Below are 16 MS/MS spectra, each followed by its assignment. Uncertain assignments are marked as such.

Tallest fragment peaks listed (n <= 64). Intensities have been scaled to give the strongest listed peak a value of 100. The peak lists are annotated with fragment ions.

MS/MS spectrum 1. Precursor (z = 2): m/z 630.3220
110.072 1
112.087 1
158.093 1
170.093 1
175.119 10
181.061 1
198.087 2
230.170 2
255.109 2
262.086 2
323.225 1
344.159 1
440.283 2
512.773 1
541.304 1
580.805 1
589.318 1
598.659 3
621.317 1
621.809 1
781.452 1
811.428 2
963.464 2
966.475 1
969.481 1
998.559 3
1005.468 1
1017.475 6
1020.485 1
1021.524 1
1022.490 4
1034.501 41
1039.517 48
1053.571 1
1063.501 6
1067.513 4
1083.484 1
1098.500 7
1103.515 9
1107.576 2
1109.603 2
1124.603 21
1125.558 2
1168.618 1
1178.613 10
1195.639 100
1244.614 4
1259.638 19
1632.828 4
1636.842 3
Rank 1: no peptide assigned

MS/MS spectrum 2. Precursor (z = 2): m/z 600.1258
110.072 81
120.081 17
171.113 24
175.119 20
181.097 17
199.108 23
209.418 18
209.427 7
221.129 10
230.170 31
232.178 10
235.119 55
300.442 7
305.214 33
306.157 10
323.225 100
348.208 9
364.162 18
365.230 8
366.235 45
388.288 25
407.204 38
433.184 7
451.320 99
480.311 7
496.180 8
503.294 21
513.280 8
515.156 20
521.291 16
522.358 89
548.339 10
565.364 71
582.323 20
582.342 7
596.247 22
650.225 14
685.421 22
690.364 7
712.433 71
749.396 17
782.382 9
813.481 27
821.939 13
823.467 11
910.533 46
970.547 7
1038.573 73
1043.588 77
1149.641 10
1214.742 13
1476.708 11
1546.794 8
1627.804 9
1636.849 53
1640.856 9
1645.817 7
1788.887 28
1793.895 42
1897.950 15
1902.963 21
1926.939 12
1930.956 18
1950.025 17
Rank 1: unknown

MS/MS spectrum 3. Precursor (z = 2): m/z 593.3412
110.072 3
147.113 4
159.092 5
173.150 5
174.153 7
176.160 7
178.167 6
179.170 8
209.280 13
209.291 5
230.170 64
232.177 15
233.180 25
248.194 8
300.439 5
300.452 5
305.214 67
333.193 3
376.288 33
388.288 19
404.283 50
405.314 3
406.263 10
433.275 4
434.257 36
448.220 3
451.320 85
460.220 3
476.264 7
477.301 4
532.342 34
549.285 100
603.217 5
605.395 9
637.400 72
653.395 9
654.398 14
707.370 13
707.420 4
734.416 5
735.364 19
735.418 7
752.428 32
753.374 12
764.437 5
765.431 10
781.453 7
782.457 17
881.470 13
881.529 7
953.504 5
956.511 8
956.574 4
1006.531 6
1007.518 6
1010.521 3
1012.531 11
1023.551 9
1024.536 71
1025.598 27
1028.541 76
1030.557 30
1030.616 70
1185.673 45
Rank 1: unidentified

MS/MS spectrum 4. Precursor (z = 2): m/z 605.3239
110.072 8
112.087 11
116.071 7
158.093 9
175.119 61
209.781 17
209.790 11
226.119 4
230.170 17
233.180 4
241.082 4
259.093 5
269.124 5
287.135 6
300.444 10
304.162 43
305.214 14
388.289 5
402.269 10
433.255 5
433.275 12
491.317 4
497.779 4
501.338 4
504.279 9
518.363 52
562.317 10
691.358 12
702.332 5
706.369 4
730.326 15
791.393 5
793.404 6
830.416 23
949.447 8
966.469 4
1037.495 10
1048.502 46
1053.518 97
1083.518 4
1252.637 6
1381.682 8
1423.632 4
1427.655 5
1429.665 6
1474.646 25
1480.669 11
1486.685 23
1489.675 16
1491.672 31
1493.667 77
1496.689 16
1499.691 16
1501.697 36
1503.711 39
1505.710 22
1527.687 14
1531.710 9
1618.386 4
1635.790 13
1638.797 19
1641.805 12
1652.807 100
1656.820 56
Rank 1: unknown

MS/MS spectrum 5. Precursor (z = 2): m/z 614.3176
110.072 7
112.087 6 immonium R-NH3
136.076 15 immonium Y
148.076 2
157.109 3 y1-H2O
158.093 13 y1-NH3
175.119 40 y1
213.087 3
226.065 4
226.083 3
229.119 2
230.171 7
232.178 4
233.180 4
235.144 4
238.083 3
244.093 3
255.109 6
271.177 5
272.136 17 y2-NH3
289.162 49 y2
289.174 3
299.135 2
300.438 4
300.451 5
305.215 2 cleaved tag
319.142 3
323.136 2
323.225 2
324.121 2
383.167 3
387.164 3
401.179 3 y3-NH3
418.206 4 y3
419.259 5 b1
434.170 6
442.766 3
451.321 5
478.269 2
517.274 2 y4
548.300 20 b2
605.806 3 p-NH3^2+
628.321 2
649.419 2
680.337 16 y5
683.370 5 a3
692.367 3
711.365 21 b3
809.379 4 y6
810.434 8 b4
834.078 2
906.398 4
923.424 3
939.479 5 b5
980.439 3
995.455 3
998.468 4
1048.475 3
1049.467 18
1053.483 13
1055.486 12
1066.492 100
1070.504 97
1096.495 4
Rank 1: [+304.2071]-NEYVENR - 90%

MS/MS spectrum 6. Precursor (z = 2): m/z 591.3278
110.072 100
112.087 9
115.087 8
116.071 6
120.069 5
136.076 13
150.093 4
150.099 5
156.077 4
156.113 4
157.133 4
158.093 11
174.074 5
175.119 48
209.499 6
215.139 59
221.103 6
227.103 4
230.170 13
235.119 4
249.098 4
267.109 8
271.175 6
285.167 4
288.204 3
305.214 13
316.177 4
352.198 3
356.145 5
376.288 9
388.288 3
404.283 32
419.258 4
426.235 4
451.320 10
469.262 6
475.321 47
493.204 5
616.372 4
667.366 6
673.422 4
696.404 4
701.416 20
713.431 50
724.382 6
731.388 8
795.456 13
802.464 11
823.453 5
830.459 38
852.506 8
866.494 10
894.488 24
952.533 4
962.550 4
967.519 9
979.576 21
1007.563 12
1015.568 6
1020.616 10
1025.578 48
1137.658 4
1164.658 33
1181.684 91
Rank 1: unknown

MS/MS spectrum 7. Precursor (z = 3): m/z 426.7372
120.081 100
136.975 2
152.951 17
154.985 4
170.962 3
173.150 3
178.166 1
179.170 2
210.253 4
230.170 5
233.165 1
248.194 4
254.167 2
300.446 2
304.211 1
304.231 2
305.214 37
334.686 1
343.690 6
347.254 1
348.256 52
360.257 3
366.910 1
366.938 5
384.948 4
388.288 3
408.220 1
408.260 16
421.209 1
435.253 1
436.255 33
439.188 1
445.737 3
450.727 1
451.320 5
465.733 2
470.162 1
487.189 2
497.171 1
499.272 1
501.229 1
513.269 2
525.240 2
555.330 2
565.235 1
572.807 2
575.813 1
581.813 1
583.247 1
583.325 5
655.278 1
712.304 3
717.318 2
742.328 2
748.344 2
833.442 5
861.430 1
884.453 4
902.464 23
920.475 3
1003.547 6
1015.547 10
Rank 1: no reliable match

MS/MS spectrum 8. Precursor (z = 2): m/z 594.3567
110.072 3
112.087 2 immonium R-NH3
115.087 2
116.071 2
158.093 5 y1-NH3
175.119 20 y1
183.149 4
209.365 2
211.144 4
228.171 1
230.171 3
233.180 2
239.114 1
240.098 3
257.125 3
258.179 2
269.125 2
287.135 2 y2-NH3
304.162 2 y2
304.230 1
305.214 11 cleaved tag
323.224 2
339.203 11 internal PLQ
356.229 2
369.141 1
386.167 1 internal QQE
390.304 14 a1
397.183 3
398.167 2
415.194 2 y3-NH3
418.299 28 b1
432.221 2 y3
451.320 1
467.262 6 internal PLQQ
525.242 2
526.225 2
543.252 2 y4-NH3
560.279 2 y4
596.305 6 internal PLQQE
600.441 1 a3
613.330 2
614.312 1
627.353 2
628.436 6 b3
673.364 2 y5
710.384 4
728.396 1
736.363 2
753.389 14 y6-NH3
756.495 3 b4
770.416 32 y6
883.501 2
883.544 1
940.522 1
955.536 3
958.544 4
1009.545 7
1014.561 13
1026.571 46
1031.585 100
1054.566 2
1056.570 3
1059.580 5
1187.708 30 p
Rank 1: [+304.2071]-IPLQQER - 95%

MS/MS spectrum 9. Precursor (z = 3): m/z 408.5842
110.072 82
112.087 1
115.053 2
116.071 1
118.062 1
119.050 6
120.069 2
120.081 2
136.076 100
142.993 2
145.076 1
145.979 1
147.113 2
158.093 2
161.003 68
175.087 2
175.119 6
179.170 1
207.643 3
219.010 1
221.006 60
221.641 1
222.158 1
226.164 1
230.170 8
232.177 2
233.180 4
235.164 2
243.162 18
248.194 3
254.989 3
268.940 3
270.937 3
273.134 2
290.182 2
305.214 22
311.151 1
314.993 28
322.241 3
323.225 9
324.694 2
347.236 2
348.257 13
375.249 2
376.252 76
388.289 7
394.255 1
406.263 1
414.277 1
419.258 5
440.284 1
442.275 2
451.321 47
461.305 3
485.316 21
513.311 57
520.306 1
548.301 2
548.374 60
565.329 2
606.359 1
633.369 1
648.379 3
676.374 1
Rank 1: no reliable match

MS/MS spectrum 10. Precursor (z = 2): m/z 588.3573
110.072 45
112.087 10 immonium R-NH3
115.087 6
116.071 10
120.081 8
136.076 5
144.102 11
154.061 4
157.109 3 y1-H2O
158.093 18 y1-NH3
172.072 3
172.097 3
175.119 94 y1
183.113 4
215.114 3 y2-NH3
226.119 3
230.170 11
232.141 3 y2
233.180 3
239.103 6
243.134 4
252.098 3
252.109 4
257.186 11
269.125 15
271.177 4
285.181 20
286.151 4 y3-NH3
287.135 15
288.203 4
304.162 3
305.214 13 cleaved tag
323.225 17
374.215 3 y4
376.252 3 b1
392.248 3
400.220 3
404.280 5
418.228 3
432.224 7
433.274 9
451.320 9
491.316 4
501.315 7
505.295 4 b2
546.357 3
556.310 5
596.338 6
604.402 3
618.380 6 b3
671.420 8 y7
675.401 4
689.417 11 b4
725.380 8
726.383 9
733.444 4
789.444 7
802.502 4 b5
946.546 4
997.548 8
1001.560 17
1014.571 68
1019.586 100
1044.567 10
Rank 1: [+304.2071]-AELALAAGR - 85% / [+304.2071]-QIENVLR - 5%
More than one peptide fits the precursor and some of the fragments.

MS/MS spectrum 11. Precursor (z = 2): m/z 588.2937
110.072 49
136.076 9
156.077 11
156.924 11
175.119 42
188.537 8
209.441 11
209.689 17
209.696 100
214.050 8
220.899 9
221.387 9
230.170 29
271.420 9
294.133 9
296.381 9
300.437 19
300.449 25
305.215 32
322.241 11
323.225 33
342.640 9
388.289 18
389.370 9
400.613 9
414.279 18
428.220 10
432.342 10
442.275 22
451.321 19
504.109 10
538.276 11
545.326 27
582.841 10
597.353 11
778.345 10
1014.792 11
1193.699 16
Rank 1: not identified

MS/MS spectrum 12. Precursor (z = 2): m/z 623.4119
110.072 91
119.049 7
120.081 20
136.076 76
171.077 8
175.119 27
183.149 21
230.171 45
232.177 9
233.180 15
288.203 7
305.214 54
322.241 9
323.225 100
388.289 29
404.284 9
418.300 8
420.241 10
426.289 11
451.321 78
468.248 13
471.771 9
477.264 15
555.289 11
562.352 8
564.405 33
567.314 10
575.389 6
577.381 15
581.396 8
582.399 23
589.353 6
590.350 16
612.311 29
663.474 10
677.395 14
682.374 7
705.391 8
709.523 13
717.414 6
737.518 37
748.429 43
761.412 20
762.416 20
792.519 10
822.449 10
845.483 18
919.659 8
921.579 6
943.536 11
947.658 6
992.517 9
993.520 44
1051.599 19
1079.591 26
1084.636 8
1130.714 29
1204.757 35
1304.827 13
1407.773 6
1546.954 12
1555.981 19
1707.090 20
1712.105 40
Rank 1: no reliable match

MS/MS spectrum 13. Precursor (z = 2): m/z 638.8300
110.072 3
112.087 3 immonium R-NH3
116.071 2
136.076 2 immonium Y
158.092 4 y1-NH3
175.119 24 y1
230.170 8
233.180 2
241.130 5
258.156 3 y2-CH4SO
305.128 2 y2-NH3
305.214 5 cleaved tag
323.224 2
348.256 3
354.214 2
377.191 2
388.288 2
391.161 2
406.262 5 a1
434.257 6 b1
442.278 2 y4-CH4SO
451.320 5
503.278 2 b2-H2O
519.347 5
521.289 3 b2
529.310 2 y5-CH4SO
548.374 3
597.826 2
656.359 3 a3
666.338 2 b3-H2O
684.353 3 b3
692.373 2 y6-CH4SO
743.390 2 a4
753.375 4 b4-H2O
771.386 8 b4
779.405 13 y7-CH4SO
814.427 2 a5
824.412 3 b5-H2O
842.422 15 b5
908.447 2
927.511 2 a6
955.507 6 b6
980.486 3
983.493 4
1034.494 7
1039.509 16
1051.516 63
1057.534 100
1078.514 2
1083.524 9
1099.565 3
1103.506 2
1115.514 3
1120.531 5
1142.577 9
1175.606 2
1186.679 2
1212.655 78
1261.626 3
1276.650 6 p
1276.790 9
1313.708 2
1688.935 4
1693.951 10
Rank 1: [+304.2071]-ESYSALM[+15.9949]R - 95%

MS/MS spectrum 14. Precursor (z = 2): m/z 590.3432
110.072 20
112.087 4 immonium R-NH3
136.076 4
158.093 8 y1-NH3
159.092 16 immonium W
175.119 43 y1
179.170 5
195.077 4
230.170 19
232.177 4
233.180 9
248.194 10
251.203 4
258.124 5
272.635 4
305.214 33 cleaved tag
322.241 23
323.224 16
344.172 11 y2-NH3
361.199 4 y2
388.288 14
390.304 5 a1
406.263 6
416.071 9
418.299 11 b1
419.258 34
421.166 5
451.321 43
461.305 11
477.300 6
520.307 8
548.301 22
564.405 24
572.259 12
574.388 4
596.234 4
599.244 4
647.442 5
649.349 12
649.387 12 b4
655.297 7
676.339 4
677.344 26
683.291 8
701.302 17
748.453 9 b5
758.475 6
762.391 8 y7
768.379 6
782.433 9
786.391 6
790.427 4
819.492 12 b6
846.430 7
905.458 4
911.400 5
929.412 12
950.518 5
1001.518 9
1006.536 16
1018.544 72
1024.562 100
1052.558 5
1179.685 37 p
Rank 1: [+304.2071]-ISGSVAWR - 80%

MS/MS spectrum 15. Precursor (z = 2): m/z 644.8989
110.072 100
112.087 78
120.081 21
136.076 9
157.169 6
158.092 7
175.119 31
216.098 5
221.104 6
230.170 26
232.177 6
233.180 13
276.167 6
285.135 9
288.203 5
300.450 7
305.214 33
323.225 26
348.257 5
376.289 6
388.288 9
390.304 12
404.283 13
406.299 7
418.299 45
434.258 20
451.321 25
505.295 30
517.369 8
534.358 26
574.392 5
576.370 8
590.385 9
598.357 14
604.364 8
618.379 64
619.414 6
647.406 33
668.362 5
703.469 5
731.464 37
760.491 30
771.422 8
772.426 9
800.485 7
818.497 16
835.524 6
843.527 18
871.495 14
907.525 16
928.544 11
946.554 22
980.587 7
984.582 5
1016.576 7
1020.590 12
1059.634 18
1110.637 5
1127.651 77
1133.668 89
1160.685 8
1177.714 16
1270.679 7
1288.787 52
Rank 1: none found

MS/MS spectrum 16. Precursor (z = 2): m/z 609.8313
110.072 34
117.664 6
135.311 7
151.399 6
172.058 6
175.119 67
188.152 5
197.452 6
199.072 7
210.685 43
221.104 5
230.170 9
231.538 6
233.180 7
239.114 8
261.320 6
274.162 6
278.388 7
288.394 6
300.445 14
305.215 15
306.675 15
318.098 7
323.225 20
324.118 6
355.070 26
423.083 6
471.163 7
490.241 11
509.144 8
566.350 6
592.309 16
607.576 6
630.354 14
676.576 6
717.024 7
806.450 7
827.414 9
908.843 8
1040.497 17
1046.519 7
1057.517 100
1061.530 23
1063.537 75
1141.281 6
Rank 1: unassigned

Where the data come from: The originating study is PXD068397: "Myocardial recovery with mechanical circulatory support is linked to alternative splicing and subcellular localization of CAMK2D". Organism(s): Homo sapiens. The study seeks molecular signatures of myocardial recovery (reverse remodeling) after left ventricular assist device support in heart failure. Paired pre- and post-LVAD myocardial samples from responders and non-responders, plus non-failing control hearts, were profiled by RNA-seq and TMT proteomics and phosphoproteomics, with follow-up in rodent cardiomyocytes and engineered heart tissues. The protein sample was treated with trypsin for digestion. The instrument was Q Exactive HF-X. Where isotope peaks gave a fragment's charge, it was converted to its singly charged m/z.